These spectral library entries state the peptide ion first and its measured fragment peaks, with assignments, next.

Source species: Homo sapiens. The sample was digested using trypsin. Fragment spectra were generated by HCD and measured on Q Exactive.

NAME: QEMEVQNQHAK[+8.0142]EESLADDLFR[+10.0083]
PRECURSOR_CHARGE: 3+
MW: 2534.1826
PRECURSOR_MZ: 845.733
# Mass int assignment
101.071 425 a1+
102.055 375 immonium E
104.053 665 immonium M
110.072 575 immonium H
120.081 347 immonium F
129.066 214
129.102 953
137.116 402
144.081 307
175.119 303
185.127 571 y1+
195.076 253
199.180 419
200.140 281 int(VQ-CO)
212.104 388
213.087 287
227.175 497
228.134 314 int(VQ)
230.113 554 a2+
240.098 427 b2-H2O+
241.082 295 b2-NH3+
242.149 450
258.109 533 b2+
261.090 816 int(EM)
298.212 503
352.234 274
372.121 567 b3-NH3+
445.280 863 y3+
476.266 451
500.183 207 b4-H2O+
501.167 439 b4-NH3+
553.737 226 b9-H2O++
556.280 267
560.303 467 y4+
627.378 215
671.312 342
675.329 257 y5+
716.353 231 y18+++
746.369 621 y6+
774.887 277 y13++
827.400 237
830.400 213 y14-NH3++
837.436 237
839.722 345 precursor-H2O+++
852.361 449
895.935 319 y15++
946.488 514 y8+
950.955 244 y16-H2O++
951.448 999 y16-NH3++
1009.505 386 y17++
1064.522 855
1066.004 203
1074.013 211 y18++
1075.534 419 y9+
1076.511 209
1095.537 209
1139.538 344 y19++
1152.552 386
1204.573 501 y10+
1234.638 391
1321.661 489
1340.656 277 y11+
1411.703 228 y12+
1449.688 228
Chance of being right: 99%

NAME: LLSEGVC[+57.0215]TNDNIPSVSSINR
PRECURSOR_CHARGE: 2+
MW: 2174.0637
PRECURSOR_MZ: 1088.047
# Mass int assignment
133.043 26 immonium C(cam)
136.075 109
175.119 32 y1+
199.180 104 a2+
227.175 73 b2+
256.091 23 int(SEG-H2O)
274.103 37 int(SEG)
279.095 26
289.163 31 y2+
313.163 26
327.167 25
331.177 148
345.175 42
348.117 28
355.160 25
366.127 24
385.170 41
489.275 97 y4+
576.307 187 y5+
581.326 31 b6-H2O+
762.400 40 y7+
842.437 43 y8-NH3+
859.460 999 y8+
867.434 29
869.921 30
972.547 44 y9+
1202.612 28
1315.629 62
1316.622 80 b12+
1416.692 38 y13+
1576.710 98 y14+
Chance of being right: 90%

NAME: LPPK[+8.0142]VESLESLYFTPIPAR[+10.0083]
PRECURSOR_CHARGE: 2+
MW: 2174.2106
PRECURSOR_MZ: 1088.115
# Mass int assignment
110.071 39
120.081 145 immonium F
126.055 162
129.102 105
136.075 126 immonium Y
137.116 269
183.149 771 a2+
185.127 228 y1+
201.123 121 int(SL)
211.143 550 b2+
213.160 72
215.138 172 int(LE-CO)
234.168 327 int(PK[+8.0142])
243.133 403 int(LE)
284.196 147
331.221 472 int(PPK[+8.0142])
333.235 87 int(PK[+8.0142]V)
335.192 105
353.217 272 y3+
412.277 77
430.290 111 int(PPK[+8.0142]V)
444.306 92 b4+
525.361 142 b5-H2O+
543.373 197 b5+
559.330 137 int(PPK[+8.0142]VE)
563.354 334 y5+
664.403 176 y6+
672.418 128 b6+
723.330 39
759.443 112 b7+
811.466 134 y7+
863.438 103
872.518 95
888.477 78
974.532 231 y8+
978.462 71
983.041 215 y17++
1001.571 71 b9+
1022.550 75
1031.062 76
1031.569 999 y18++
1033.057 116
1079.087 76
1164.535 194
1174.646 276 y10+
1179.548 39
1293.583 133
1303.687 257 y11+
1305.670 75
1323.625 70
1416.784 148 y12+
1417.749 100
1456.647 158
1503.804 282 y13+
1603.672 77
1632.851 286 y14+
1633.843 325 y14+ iso1
1690.726 44
1691.739 63
1731.916 177 y15+
1733.875 100
1867.982 82
1965.091 298 y17+
1967.054 190
Chance of being right: 99%

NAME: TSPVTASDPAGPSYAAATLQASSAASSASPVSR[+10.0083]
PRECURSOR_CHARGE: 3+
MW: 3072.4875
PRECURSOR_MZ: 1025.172
# Mass int assignment
101.071 274 immonium Q
136.075 265 immonium Y
169.133 317 int(PV-CO)
173.092 85 int(TA)
185.092 81 int(SP)
185.127 233 y1+
197.128 607 int(PV)
215.139 106 int(TL)
226.118 93 int(PAG)
242.149 100 int(LQ)
268.129 110 b3-H2O+
272.159 108 y2+
280.166 206 int(PVT-H2O)
286.140 100 b3+
298.176 287 int(PVT)
343.194 92
357.212 197 a4+
367.197 88 b4-H2O+
369.141 95
385.209 236 b4+
450.251 83
456.246 80 int(PVTAS)
468.284 951 y4+
521.269 94
539.283 185 b6-H2O+
555.316 699 y5+
556.309 109
557.292 106 b6+
563.260 80
571.271 401 int(PVTASD)
607.789 89
626.351 424 y6+
627.347 86
640.313 122
644.313 104 b7+
657.302 207
674.348 97
701.827 112
702.324 209
713.378 542 y7+
720.334 96
741.337 99 b8-H2O+
759.352 366 b8+
800.410 943 y8+
801.403 262
869.424 133
870.416 88
871.448 999 y9+
909.415 91 b10-H2O+
942.482 610 y10+
943.465 95
972.473 82
983.495 86
984.450 196 b11+
1029.522 431 y11+
1030.511 105
1098.531 99 y12-H2O+
1116.554 597 y12+
1117.536 292
1150.534 85 b13-H2O+
1187.589 653 y13+
1188.573 296
1298.606 83 y14-NH3+
1315.639 429 y14+
Chance of being right: 99%

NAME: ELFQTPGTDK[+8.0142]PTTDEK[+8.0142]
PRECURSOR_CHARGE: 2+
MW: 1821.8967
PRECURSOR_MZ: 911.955
# Mass int assignment
101.071 118 immonium Q
120.081 801 immonium F
137.117 154 y1-H2O+
155.127 91 y1+
165.102 158
197.128 65
208.107 94
212.103 119 int(QT-H2O)
213.087 127
215.138 422 a2+
225.123 77 b2-H2O+
230.113 137 int(QT)
243.133 498 b2+
266.158 198 y2-H2O+
276.133 525 int(FQ)
283.139 55
284.169 211 y2+
353.144 126
359.170 113 int(FQT-H2O)
360.153 87
371.154 150 int(PGTD)
372.193 122 b3-H2O+
377.181 160 int(FQT)
389.217 96 int(LFQ)
390.202 107 b3+
399.197 66 y3+
404.155 110
407.227 72
415.181 60 int(PTTD)
422.167 62
500.247 115 y4+
507.264 238 int(PGTDK[+8.0142])
518.263 76 b4+
601.295 155 y5+
602.803 234 y11++
619.308 94 b5+
653.325 99 y12++
680.331 77 y6-H2O+
698.342 627 y6+
708.853 55
790.886 60 y14++
806.417 55
832.953 158
834.453 267 y7+
903.439 87 precursor-NH3++
906.458 284
906.789 597
907.119 297
921.436 157
974.022 391
1009.542 76
1050.493 98
1053.054 89
1053.558 127
1068.498 59
1096.575 82
1097.562 56
1107.547 125 y10+
1140.592 75
1186.584 119 y11-H2O+
1203.596 72
1204.599 999 y11+
1255.635 78
1305.645 203 y12+
Chance of being right: 99%

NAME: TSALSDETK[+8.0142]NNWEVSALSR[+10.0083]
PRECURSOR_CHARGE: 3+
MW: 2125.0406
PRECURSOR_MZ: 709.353
# Mass int assignment
102.055 83 immonium E
110.072 134
116.071 152
120.081 118
127.050 66
129.103 63
130.065 200
131.082 72 int(SA-CO)
136.076 144
137.116 617
143.082 121
155.128 103
157.134 203
159.077 114 int(SA)
159.092 404 immonium W
161.092 388 a2+
171.076 862 b2-H2O+
173.129 85 int(LS-CO)
175.071 86 int(SD-CO)
185.056 81 int(SD-H2O)
185.128 316 y1+
187.144 56
189.087 319 b2+
197.093 63
198.087 53
201.123 91 int(LS)
203.066 160 int(SD)
238.164 185 int(TK[+8.0142])
240.134 147 int(VSA-H2O)
242.113 999 b3-H2O+
245.077 55 int(DE)
254.137 55
255.145 68
258.145 92 int(VSA)
260.124 476 b3+
272.159 220 y2+
311.208 56
332.109 92 int(SDE)
345.210 67
385.244 93 y3+
456.279 148 y4+
542.312 64
543.313 691 y5+
571.297 84
642.381 661 y6+
643.395 138
661.349 63 y11++
683.311 58
711.878 81 y12++
767.888 62 y13-NH3++
771.424 504 y7+
833.906 54 y14++
868.415 59 y15-H2O++
868.913 122 y15-NH3++
877.428 208 y15++
930.448 53
933.965 68 y16++
957.504 180 y8+
969.484 81 y17++
1071.549 205 y9+
1168.554 69 y10-NH3+
1169.555 90 b11+
1185.589 335 y10+
1321.685 59
Chance of being right: 99%